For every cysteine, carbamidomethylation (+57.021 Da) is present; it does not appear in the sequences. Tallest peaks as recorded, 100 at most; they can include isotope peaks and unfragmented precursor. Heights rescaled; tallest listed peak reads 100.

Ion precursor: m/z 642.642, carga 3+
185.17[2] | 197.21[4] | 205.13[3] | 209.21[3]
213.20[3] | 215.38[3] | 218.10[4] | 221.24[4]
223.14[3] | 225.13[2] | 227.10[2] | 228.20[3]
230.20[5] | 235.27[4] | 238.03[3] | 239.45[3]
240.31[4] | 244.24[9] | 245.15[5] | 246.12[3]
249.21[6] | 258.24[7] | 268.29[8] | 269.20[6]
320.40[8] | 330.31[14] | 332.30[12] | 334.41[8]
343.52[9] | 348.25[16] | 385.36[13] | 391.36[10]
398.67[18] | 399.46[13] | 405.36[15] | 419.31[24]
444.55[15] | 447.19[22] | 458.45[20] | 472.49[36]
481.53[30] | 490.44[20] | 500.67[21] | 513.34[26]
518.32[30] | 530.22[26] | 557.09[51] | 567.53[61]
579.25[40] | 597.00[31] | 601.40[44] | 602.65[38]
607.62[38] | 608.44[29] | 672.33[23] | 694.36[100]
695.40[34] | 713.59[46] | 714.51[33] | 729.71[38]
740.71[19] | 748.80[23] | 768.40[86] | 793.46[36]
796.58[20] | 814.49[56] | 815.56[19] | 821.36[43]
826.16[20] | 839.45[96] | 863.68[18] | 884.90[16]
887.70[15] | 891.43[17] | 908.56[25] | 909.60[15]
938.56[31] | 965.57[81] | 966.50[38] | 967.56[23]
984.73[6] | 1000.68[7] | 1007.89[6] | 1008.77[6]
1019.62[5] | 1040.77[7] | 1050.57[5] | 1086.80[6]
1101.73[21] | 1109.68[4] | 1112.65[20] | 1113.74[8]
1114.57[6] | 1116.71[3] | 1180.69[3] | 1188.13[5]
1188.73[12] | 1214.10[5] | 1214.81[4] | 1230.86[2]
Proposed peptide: IGRN(+0.98)GTLTFGDVDTSDEK - 90%
Modifications: deamidation on N4
Intensity explained: 46%
Measured neutral mass: 1924.904 Da
What each peak is:
- y2-H2O, 258.24
- y3, 391.36
- b9-H2O 2+, 472.49
- b9 2+, 481.53
- y10 2+, 557.09
- b11 2+, 567.53
- y5, 579.25
- y11 2+, 607.62
- y6, 694.36
- y6 iso1, 695.40
- b7, 713.59
- b15 2+, 768.40
- y7, 793.46
- b8-H2O, 796.58
- b8, 814.49
- b8 iso1, 815.56
- b16 2+, 826.16
- y8-NH3, 891.43
- y8, 908.56
- y8 iso1, 909.60
- y9, 965.57
- y9 iso1, 966.50
- b10-H2O, 1000.68
- y10, 1112.65
- y10 iso1, 1113.74

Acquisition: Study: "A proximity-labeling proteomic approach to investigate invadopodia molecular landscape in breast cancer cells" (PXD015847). Sample origin: Homo sapiens. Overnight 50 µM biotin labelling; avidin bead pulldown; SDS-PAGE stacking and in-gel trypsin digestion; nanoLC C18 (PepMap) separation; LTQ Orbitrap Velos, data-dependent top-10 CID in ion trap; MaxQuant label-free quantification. Conditions of this sample: strain: MDA-MB-231; material: cells; extract: avidin pulldown of biotinylated proteins. Protease used: trypsin. Analysis was carried out on LTQ Orbitrap Velos. Low-resolution MS/MS; allow 0.5 m/z on fragment masses.